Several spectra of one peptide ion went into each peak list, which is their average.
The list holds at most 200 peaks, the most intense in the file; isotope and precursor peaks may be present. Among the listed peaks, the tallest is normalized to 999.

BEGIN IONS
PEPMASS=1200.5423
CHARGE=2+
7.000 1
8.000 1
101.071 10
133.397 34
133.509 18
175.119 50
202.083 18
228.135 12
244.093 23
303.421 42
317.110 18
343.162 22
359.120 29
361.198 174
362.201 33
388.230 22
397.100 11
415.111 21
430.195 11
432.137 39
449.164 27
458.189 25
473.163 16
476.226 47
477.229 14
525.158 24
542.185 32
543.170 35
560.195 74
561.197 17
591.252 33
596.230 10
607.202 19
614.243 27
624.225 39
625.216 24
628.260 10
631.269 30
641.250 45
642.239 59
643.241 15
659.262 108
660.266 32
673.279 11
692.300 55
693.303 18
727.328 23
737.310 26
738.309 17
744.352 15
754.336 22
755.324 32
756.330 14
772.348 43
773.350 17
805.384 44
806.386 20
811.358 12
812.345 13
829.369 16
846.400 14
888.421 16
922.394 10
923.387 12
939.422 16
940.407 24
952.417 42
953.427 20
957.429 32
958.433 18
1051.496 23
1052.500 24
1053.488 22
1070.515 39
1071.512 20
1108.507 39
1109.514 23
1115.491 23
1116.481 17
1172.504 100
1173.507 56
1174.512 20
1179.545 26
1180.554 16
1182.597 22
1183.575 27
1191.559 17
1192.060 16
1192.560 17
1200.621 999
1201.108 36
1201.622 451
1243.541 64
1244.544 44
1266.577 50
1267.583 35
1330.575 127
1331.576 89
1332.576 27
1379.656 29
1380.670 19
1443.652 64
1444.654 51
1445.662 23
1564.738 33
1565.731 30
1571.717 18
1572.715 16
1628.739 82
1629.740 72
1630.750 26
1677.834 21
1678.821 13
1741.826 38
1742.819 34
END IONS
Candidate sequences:
  SNDDQVLGQLSAGYM(+15.99)LTDDWR 0.99
Mods: oxidation on M15
Labelled peaks: 101.071 imm. Q, 175.119 y1+, 202.083 b2+, 228.135 int QV, 244.093 int DQ, 317.110 b3+, 343.162 int DQV, 359.120 int DDQ, 361.198 y2+, 362.201 y2+ isotope, 415.111 b4-NH3+, 432.137 b4+, 458.189 int DDQV, 473.163 int NDDQ, 476.226 y3+, 477.229 y3+ isotope, 542.185 b5-H2O+, 543.170 b5-NH3+, 560.195 b5+, 561.197 b5+ isotope, 591.252 y4+, 631.269 a6+, 641.250 b6-H2O+, 642.239 b6-NH3+, 643.241 b6-NH3+ isotope, 659.262 b6+, 660.266 b6+ isotope, 692.300 y5+, 693.303 y5+ isotope, 744.352 a7+, 754.336 b7-H2O+, 755.324 b7-NH3+, 756.330 b7-NH3+ isotope, 772.348 b7+, 773.350 b7+ isotope, 805.384 y6+, 806.386 y6+ isotope, 811.358 b8-H2O+, 812.345 b8-NH3+, 829.369 b8+, 888.421 y7-CH4SO+, 939.422 b9-H2O+, 940.407 b9-NH3+, 952.417 y7+, 953.427 y7+ isotope, 957.429 b9+, 958.433 b9+ isotope, 1051.496 y8-CH4SO+, 1052.500 b10-H2O+, 1053.488 b10-NH3+, 1070.515 b10+, 1071.512 b10+ isotope, 1108.507 y9-CH4SO+, 1109.514 y9-CH4SO+ isotope, 1115.491 y8+, 1116.481 y8+ isotope, 1172.504 y9+, 1173.507 y9+ isotope, 1174.512 y9+ 2nd isotope, 1179.545 y10-CH4SO+, 1180.554 y10-CH4SO+ isotope, 1243.541 y10+, 1244.544 y10+ isotope, 1266.577 y11-CH4SO+, 1267.583 y11-CH4SO+ isotope, 1330.575 y11+, 1331.576 y11+ isotope, 1332.576 y11+ 2nd isotope, 1379.656 y12-CH4SO+, 1380.670 y12-CH4SO+ isotope, 1443.652 y12+, 1444.654 y12+ isotope, 1445.662 y12+ 2nd isotope, 1564.738 y14-CH4SO+, 1565.731 y14-CH4SO+ isotope, 1571.717 y13+, 1572.715 y13+ isotope, 1628.739 y14+, 1629.740 y14+ isotope, 1630.750 y14+ 2nd isotope, 1677.834 y15-CH4SO+, 1678.821 y15-CH4SO+ isotope, 1741.826 y15+, 1742.819 y15+ isotope

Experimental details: organism=Escherichia coli. Tandem mass spectra were obtained by HCD.